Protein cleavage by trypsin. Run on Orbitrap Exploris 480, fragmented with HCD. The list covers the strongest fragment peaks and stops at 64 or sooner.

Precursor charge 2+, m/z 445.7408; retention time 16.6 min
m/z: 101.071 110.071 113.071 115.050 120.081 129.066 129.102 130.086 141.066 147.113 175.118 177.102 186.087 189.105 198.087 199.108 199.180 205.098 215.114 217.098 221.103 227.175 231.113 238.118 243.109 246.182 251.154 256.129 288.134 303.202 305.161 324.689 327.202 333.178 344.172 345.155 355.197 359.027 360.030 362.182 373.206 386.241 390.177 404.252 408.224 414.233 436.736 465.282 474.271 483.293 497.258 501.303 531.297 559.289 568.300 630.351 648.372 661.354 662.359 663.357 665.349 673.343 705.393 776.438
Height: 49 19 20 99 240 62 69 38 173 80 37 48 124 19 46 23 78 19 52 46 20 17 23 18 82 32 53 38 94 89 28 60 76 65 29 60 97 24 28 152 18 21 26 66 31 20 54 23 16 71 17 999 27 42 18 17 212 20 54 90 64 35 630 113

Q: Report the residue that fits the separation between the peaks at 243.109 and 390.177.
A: Spacing 147.068 -> phenylalanine (F), residue mass 147.068.

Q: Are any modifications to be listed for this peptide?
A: No, none.

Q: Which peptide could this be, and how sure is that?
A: GGAGFPTGVK
How sure: secure, 99%

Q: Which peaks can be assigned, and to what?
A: 101.071 internal GA-CO | 115.050 b2 | 120.081 imm(F) | 129.066 internal GA | 129.102 y1-H2O | 130.086 y1-NH3 | 147.113 y1 | 177.102 internal GF-CO | 186.087 b3 | 199.108 internal PT | 205.098 internal GF | 215.114 a4 | 238.118 internal PTG-H2O | 243.109 b4 | 246.182 y2 | 251.154 y5^2 | 256.129 internal PTG | 303.202 y3 | 324.689 y6^2 | 355.197 internal PTGV | 362.182 a5 | 386.241 y4-H2O | 390.177 b5 | 404.252 y4 | 408.224 y9-H2O^2 | 436.736 p-H2O^2 | 483.293 y5-H2O | 501.303 y5 | 648.372 y6 | 705.393 y7 | 776.438 y8

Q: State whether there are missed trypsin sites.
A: There are none.